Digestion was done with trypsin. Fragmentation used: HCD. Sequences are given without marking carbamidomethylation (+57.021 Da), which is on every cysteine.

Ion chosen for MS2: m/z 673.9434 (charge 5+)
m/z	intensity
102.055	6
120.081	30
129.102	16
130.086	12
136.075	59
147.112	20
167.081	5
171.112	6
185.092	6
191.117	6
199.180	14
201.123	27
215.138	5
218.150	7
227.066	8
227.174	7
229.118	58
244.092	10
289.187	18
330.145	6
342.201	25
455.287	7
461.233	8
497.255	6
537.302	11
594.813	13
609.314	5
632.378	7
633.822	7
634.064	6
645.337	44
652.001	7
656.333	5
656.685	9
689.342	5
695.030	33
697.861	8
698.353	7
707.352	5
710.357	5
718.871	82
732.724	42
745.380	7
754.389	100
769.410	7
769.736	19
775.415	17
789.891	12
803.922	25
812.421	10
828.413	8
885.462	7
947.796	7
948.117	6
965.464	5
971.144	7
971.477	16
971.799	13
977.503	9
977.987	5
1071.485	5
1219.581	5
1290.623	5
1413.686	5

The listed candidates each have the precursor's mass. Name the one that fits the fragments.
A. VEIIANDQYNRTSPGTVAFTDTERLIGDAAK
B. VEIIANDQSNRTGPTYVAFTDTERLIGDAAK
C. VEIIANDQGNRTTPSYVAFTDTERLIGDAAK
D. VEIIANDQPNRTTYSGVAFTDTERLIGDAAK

Answer: C
Number of matched b and y ions: 15 for A, 17 for B, 19 for C and 15 for D.

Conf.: confident
Peak identities: immonium E at 102.055; immonium F at 120.081; y1-H2O at 129.102; y1-NH3 at 130.086; immonium Y at 136.075; y1 at 147.112; int(PS-H2O) at 167.081; int(VA) at 171.112; int(PS) at 185.092; int(II-CO) at 199.180; a2 at 201.123; y2 at 218.150; int(II) at 227.174; b2 at 229.118; int(DQ) at 244.092; y3 at 289.187; b3 at 342.201; b4 at 455.287; y5 at 461.233; y10++ at 537.302; y11++ at 594.813; y12++ at 645.337; y18+++ at 652.001; b12++ at 656.333; y13-NH3++ at 710.357; y13++ at 718.871; y14-H2O++ at 745.380; y14++ at 754.389; b15-H2O++ at 789.891; y15++ at 803.922; y23+++ at 828.413; y16++ at 885.462; y27+++ at 971.144; y27+++ isotope at 971.477; y18++ at 977.503